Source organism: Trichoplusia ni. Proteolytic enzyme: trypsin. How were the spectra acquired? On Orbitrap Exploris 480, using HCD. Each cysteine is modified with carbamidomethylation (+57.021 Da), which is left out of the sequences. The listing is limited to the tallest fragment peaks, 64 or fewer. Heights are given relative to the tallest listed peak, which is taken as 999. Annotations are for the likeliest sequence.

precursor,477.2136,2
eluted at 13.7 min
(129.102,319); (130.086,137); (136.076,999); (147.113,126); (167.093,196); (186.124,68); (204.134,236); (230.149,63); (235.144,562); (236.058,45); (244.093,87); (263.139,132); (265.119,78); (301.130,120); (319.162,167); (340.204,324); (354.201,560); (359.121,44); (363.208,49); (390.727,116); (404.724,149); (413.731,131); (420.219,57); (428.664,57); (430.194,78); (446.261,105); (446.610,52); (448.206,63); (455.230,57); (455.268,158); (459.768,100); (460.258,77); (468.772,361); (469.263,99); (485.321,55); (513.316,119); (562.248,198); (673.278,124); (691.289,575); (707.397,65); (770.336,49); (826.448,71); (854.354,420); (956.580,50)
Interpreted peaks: y1-18 at 129.102; y1-17 at 130.086; immonium Y at 136.076; y1 at 147.113; y2-18 at 186.124; y2 at 204.134; a2 at 235.144; int EN at 244.093; b2 at 263.139; y3 at 319.162; int NED at 359.121; y4-18 at 430.194; y4 at 448.206; y5 at 562.248; y6-18 at 673.278; y6 at 691.289; y7 at 854.354
What it could be:
#1 VYENEDGK (0.99)
Modifications: none
Chemical formula: C40H60N10O17
Calculated monoisotopic mass: 952.4138 Da
Matched intensity: 56%
Source protein: Zinc finger protein 809-like (LOC113505208, A0A7E5WTM2)
Location: 519-526
Protein's organism: Trichoplusia ni
Neutral mass: 952.413 Da
Order not fixed by the main ion series: none